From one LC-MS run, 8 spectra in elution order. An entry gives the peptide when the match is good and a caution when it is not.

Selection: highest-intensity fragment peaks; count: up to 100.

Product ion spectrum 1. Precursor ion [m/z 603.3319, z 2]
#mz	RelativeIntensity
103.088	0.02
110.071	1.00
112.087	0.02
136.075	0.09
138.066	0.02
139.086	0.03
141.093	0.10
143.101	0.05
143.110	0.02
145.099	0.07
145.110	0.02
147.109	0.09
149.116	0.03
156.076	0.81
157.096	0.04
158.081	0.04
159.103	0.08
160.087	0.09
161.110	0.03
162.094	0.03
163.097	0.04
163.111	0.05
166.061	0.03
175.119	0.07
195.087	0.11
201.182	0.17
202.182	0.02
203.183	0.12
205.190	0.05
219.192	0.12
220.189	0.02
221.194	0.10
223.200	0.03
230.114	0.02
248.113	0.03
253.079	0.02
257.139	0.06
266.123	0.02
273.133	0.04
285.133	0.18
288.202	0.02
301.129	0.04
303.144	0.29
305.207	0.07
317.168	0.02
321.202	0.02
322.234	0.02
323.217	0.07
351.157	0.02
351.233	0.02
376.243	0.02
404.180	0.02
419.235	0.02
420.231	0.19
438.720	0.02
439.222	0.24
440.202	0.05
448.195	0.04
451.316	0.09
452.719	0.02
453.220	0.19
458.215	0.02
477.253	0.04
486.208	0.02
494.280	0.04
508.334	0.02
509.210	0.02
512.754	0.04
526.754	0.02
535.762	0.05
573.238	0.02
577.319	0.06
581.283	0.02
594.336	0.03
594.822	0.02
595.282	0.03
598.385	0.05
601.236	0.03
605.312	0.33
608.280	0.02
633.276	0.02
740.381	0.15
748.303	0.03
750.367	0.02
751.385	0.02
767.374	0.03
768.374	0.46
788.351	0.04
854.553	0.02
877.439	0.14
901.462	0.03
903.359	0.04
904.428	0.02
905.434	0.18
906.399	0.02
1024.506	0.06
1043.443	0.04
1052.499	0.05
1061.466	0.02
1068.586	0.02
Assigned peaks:
* 451.316 = y1
* 598.385 = y2
* 1068.586 = y7
* 195.087 = b2
* 266.123 = b3
* 509.210 = b5
* 608.280 = b6
* 248.113 = b3-H2O
* 594.336 = p-H2O(2+)
* 594.822 = p-NH3(2+)
* 110.071 = imm(H)
Sequence: HGANEVFK[+304.2054]
Match probability: 65%
Alternatives: none of these (confidence 35%)
Precursor neutral mass: 1204.649 Da

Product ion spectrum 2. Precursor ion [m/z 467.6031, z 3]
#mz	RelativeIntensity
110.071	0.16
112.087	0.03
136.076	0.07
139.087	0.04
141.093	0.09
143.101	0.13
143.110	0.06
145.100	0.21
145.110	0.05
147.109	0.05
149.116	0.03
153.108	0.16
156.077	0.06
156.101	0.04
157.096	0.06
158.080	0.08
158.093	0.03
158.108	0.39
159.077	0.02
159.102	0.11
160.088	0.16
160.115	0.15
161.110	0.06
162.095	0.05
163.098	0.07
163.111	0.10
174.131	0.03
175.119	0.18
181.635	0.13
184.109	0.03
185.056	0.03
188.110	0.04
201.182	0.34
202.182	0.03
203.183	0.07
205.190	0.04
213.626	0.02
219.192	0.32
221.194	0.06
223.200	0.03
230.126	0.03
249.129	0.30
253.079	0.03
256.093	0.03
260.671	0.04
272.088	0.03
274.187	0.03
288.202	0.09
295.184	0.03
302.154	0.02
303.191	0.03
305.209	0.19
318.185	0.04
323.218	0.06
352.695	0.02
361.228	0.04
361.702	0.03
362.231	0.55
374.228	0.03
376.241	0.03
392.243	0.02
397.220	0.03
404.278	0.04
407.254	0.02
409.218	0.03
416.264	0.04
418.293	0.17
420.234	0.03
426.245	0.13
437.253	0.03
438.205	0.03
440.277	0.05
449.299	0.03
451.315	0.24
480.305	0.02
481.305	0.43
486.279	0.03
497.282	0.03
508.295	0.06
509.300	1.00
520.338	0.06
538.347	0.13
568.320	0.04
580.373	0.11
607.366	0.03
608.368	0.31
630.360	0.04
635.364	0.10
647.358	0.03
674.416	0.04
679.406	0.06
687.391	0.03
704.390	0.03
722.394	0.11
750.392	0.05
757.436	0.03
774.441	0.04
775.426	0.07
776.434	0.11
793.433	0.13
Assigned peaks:
* 451.315 = y1
* 538.347 = y2
* 635.364 = y3
* 318.185 = y3(2+)
* 722.394 = y4
* 361.702 = y4(2+)
* 793.433 = y5
* 397.220 = y5(2+)
* 362.231 = b1
* 509.300 = b2
* 608.368 = b3
* 679.406 = b4
* 520.338 = y2-H2O
* 260.671 = y2-H2O(2+)
* 704.390 = y4-H2O
* 352.695 = y4-H2O(2+)
* 775.426 = y5-H2O
* 481.305 = a2
* 580.373 = a3
* 256.093 = internal-ASD[-18.0106]
* 272.088 = internal-SD[-18.0106]S
* 305.209 = tag ion
Sequence: [+304.2054]-GFVASD[-18.0106]SK[+304.2054]
Match probability: 60%
Alternatives: [+304.2054]-GFVAS[-18.0106]DSK[+304.2054] (confidence 15%); [+304.2054]-GFVASDS[-18.0106]K[+304.2054] (confidence 10%)
The peaks do not settle the modification site.
Precursor neutral mass: 1399.787 Da

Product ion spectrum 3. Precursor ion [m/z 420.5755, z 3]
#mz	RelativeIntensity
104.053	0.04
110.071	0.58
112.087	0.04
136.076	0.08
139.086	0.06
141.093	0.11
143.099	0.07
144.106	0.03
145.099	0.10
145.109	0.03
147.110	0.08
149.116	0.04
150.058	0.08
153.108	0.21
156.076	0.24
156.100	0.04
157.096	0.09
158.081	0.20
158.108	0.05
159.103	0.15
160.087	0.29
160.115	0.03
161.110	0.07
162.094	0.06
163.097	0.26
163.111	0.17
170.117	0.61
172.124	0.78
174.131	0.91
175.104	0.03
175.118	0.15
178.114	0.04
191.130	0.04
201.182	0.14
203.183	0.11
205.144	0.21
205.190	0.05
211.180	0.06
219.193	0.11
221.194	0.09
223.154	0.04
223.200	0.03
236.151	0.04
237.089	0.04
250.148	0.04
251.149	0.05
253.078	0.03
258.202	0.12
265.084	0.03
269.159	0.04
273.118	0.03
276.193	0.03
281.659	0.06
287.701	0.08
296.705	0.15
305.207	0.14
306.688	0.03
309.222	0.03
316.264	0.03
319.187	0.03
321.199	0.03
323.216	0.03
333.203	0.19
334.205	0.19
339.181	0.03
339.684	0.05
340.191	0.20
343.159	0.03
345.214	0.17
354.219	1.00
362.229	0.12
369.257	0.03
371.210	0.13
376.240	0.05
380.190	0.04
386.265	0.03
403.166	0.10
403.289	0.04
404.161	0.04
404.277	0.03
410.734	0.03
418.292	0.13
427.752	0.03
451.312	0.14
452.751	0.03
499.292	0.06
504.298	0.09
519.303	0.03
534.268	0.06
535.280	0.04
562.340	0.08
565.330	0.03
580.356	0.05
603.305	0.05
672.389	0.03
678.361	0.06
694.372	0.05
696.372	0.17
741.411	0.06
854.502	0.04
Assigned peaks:
* 156.076 = y1
* 269.159 = y2
* 519.303 = y4
* 362.229 = b1
* 499.292 = b2
* 250.148 = b2(2+)
* 306.688 = b3(2+)
* 741.411 = b4
* 371.210 = b4(2+)
* 854.502 = b5
* 427.752 = b5(2+)
* 251.149 = y2-H2O
* 110.071 = imm(H)
Sequence: [+304.2054]-GHLEIHIH
Match probability: 70%
Alternatives: none of these (confidence 30%)
Precursor neutral mass: 1258.705 Da

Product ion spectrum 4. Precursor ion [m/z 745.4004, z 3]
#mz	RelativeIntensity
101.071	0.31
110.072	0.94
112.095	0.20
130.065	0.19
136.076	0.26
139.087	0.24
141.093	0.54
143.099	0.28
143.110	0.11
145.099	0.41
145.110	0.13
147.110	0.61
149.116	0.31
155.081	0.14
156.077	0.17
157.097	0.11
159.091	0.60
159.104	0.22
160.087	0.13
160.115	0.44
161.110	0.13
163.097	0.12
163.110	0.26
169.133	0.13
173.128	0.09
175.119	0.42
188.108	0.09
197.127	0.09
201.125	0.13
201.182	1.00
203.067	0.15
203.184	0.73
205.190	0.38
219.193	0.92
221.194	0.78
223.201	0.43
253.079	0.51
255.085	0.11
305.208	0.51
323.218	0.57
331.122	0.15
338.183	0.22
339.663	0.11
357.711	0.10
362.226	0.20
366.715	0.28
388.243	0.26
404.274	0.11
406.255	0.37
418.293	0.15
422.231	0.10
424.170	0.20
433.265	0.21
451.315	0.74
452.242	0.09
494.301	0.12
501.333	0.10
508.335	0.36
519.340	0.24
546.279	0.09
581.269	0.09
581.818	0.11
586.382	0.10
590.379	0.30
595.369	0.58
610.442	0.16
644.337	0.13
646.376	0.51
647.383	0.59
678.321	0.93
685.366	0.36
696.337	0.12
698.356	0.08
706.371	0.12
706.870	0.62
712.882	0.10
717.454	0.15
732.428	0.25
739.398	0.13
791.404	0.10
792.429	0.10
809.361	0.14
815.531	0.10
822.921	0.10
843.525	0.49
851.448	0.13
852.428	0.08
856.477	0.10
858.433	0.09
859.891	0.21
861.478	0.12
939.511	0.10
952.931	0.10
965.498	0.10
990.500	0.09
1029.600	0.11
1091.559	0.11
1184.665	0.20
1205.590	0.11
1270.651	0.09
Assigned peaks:
* 451.315 = y1
* 508.335 = y2
* 595.369 = y3
* 732.428 = y4
* 366.715 = y4(2+)
* 861.478 = y5
* 990.500 = y6
* 1091.559 = y7
* 546.279 = y7(2+)
* 1205.590 = y8
* 696.337 = y9(2+)
* 822.921 = y12(2+)
* 858.433 = y13(2+)
* 406.255 = b1
* 519.340 = b2
* 590.379 = b3
* 843.525 = b6
* 1029.600 = b7
* 357.711 = y4-H2O(2+)
* 422.231 = y5-H2O(2+)
* 501.333 = b2-H2O
* 739.398 = p-H2O(3+)
* 110.072 = imm(H)
* 159.091 = imm(W)
Sequence: [+304.2054]-TIAGPVWNTEEHSGK[+304.2054]
Match probability: 99%
Alternatives: none
Modifications: an iTRAQ 8-plex tag on the N-terminus and an iTRAQ 8-plex tag on K15; Matched intensity: 25%; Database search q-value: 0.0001; Precursor neutral mass: 2233.179 Da

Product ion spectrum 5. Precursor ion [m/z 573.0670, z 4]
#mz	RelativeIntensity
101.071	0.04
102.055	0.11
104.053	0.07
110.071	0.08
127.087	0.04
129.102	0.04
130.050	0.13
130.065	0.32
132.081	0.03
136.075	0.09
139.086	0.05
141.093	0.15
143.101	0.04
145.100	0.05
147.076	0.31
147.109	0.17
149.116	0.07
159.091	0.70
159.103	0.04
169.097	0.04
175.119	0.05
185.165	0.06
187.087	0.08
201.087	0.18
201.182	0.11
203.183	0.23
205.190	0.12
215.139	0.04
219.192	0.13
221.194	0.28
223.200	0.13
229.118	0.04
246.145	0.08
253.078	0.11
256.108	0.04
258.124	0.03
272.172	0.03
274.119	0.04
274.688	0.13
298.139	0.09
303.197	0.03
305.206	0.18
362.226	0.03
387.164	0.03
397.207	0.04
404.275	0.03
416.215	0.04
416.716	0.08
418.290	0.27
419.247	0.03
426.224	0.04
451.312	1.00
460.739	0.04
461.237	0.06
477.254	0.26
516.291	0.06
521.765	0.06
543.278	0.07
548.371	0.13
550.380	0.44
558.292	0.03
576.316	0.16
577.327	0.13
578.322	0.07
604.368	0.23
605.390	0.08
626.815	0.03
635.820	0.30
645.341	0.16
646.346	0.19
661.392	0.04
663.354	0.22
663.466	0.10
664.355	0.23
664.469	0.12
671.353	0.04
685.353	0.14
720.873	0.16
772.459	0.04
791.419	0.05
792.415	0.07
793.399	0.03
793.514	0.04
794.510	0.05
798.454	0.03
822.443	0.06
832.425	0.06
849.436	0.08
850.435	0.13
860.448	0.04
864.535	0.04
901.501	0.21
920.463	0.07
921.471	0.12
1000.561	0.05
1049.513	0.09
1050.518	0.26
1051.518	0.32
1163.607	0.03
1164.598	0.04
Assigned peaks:
* 451.312 = y1
* 548.371 = y2
* 274.688 = y2(2+)
* 605.390 = y3
* 303.197 = y3(2+)
* 661.392 = b3
* 798.454 = b4
* 521.765 = b6(2+)
* 635.820 = b8(2+)
* 685.353 = b9(2+)
* 720.873 = b10(2+)
* 626.815 = b8-H2O(2+)
* 102.055 = imm(E)
* 104.053 = imm(M)
* 110.071 = imm(H)
* 159.091 = imm(W)
Sequence: [+304.2054]-AWVHN[+0.9840]ELDVAMIGPK[+304.2054]
Match probability: 95%
Alternatives: none
Modifications: an iTRAQ 8-plex tag on the N-terminus, deamidation on N5 and an iTRAQ 8-plex tag on K15; Matched intensity: 26%; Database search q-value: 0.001; Precursor neutral mass: 2288.239 Da

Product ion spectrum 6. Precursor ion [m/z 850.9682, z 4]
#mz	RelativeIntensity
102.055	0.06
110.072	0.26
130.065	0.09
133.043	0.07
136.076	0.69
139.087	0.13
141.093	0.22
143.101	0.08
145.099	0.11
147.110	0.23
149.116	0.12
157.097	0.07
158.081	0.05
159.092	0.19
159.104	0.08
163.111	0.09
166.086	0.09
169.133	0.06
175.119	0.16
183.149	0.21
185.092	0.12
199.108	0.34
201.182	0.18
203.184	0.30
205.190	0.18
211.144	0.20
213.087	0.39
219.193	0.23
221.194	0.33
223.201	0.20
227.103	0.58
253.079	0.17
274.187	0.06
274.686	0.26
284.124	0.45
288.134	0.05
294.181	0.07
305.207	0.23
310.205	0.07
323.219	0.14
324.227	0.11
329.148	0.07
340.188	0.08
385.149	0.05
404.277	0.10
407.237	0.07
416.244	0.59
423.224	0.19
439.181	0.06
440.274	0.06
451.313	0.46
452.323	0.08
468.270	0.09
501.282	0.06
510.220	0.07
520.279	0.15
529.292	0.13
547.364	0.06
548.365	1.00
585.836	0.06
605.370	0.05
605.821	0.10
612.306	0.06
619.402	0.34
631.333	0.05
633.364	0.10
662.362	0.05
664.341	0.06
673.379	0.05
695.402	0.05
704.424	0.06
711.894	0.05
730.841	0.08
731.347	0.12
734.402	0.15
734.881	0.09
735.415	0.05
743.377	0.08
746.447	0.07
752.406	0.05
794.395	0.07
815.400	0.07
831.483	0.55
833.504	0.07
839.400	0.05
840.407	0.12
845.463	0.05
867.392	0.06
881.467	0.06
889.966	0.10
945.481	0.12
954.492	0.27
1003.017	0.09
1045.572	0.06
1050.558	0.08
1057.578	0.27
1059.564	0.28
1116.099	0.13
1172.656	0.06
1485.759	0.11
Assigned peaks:
* 451.313 = y1
* 548.365 = y2
* 274.686 = y2(2+)
* 619.402 = y3
* 310.205 = y3(2+)
* 831.483 = y5
* 416.244 = y5(2+)
* 1057.578 = y7
* 529.292 = y7(2+)
* 585.836 = y8(2+)
* 867.392 = b7
* 1485.759 = b10
* 743.377 = b10(2+)
* 889.966 = b13(2+)
* 954.492 = b14(2+)
* 1003.017 = b15(2+)
* 1059.564 = b16(2+)
* 1116.099 = b17(2+)
* 1172.656 = b18(2+)
* 407.237 = y5-H2O(2+)
* 520.279 = y7-H2O(2+)
* 633.364 = y9-H2O(2+)
* 385.149 = b3-H2O
* 734.881 = b10-NH3(2+)
* 881.467 = b13-NH3(2+)
* 945.481 = b14-H2O(2+)
* 1050.558 = b16-H2O(2+)
* 102.055 = a1
* 288.134 = a2
* 839.400 = a7
* 284.124 = internal-PDA
* 294.181 = internal-PPV
* 324.227 = internal-PII
* 423.224 = internal-PPVE
* 439.181 = internal-PEPD
* 510.220 = internal-PEPDA
* 110.072 = imm(H)
* 159.092 = imm(W)
Sequence: EWSVDIHGEK[+304.2054]PPVEPIILPEPDAPK[+304.2054]
Match probability: 99%
Alternatives: none
Modifications: an iTRAQ 8-plex tag on K10 and an iTRAQ 8-plex tag on K25; Matched intensity: 46%; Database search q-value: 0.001; Precursor neutral mass: 3399.844 Da

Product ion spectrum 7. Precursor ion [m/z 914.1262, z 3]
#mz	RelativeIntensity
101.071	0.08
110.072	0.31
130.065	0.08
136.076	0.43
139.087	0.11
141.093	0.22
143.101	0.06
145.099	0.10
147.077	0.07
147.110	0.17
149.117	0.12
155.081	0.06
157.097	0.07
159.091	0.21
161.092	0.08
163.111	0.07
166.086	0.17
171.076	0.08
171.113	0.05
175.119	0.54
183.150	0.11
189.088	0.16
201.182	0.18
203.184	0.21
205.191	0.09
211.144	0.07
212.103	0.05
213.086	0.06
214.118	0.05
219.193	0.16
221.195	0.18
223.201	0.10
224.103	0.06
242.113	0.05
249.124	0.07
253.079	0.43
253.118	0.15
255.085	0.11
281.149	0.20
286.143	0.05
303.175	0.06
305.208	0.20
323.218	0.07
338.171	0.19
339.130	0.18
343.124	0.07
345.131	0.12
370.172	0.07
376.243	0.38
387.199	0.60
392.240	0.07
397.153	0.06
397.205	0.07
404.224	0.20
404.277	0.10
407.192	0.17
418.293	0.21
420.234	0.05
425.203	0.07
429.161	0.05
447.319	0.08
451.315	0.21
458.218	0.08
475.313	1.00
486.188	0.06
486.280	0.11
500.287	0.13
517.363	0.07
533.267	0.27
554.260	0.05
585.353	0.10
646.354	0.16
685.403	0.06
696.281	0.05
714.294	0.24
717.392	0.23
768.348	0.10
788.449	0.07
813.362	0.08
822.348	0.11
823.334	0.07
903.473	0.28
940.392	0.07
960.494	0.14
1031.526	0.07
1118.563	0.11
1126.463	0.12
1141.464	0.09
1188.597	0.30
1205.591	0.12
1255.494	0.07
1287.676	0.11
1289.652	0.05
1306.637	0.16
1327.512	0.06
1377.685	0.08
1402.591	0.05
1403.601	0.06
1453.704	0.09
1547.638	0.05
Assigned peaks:
* 175.119 = y1
* 303.175 = y2
* 404.224 = y3
* 533.267 = y4
* 646.354 = y5
* 717.392 = y6
* 1031.526 = y8
* 1118.563 = y9
* 1205.591 = y10
* 1306.637 = y11
* 1453.704 = y12
* 376.243 = b1
* 475.313 = b2
* 788.449 = b5
* 903.473 = b6
* 960.494 = b7
* 1188.597 = b9
* 1287.676 = b10
* 387.199 = y3-NH3
* 447.319 = a2
* 429.161 = internal-PTDD
* 101.071 = imm(Q)
* 159.091 = imm(W)
Sequence: [+304.2054]-AVPTDDGLDVFTSSQWAIETQR
Match probability: 99%
Alternatives: none
Modifications: an iTRAQ 8-plex tag on the N-terminus; Matched intensity: 38%; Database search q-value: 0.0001; Precursor neutral mass: 2739.357 Da

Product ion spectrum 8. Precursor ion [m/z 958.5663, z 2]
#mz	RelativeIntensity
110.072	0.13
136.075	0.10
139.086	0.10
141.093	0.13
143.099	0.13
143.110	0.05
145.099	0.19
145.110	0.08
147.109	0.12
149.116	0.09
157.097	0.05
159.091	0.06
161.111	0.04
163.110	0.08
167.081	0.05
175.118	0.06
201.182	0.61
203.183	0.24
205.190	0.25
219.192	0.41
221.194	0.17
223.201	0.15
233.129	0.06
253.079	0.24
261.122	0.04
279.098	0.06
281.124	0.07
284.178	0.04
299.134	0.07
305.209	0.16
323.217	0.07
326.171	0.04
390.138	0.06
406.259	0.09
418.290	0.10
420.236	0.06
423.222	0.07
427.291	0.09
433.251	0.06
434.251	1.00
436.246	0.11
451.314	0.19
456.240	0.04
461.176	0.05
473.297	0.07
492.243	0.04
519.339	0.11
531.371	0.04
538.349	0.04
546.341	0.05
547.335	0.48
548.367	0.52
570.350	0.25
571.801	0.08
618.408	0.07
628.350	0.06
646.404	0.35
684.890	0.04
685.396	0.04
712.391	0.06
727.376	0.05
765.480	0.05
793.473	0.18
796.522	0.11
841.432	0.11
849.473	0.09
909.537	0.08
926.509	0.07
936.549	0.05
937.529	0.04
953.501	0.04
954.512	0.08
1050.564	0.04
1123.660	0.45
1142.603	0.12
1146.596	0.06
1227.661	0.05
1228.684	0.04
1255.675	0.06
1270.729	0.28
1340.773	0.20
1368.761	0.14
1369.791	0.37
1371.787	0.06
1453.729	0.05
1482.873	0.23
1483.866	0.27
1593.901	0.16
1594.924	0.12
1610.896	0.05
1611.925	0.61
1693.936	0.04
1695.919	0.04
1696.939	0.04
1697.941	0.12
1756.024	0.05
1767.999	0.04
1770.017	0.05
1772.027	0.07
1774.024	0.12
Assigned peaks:
* 451.314 = y1
* 548.367 = y2
* 1123.660 = y7
* 1270.729 = y8
* 1369.791 = y9
* 685.396 = y9(2+)
* 1482.873 = y10
* 434.251 = b1
* 547.335 = b2
* 646.404 = b3
* 793.473 = b4
* 1142.603 = b7
* 1255.675 = b8
* 1368.761 = b9
* 406.259 = a1
* 519.339 = a2
* 618.408 = a3
* 765.480 = a4
* 1340.773 = a9
* 305.209 = tag ion
* 1483.866 = y10 M+1
Sequence: [+304.2054]-EIVFPTELIPK[+304.2054] with a sodium ion in place of a proton (+21.982 Da) (unlocalised)
Match probability: 90%
Alternatives: none
Precursor neutral mass: 1915.118 Da

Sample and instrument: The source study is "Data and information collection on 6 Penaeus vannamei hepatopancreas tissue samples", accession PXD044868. This sample is of Penaeus vannamei origin. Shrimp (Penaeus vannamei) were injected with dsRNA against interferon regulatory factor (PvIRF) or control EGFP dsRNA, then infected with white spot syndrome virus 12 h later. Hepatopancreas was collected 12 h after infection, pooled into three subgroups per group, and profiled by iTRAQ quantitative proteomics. Experimental condition: material: hepatopancreas; treatment: white spot syndrome virus infection; time: 12 h post infection. Proteolytic enzyme: trypsin. Spectrometer: Q Exactive HF.